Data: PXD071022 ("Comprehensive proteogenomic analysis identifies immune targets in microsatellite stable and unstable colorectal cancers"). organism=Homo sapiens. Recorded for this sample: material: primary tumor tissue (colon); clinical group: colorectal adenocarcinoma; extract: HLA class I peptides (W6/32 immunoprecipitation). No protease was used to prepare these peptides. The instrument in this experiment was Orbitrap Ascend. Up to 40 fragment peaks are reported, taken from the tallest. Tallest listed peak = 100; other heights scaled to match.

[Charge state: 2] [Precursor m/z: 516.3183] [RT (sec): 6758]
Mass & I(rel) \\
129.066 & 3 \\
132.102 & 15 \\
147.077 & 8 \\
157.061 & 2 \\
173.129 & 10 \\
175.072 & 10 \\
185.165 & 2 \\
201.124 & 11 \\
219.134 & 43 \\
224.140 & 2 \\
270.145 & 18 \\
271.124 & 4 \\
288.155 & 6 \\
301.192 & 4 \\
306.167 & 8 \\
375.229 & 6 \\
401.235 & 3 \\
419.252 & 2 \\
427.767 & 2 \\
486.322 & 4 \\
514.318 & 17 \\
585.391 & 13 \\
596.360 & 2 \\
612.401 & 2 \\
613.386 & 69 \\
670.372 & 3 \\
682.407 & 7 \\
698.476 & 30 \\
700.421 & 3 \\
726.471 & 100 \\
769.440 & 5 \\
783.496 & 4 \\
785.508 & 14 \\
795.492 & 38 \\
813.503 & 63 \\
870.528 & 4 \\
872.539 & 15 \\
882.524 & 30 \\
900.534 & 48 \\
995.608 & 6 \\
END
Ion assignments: y1 (132.102) | SS-CO internal (147.077) | SS-H2O internal (157.061) | SS internal (175.072) | y2-H2O (201.124) | y2 (219.134) | b2-NH3 (271.124) | y3-H2O (288.155) | y3 (306.167) | b3 (401.235) | y4 (419.252) | a4 (486.322) | b4 (514.318) | a5 (585.391) | b5-NH3 (596.360) | b5 (613.386) | a6 (698.476) | b6 (726.471) | a7 (785.508) | b7-H2O (795.492) | b7 (813.503) | a8 (872.539) | b8-H2O (882.524) | b8 (900.534)
Call: MRLLVLSSL - 99%
Modified residues: none; Elemental formula: C46H86N12O12S; Calculated mass: 1030.6209 Da; Precursor mass error: +1.1 ppm; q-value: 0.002; Source protein: Protein GPR15LG (GPR15LG, Q6UWK7); Residues: 1-9; Species: Homo sapiens; Observed mass: 1030.622 Da; Residues the ladder does not order: M1-L3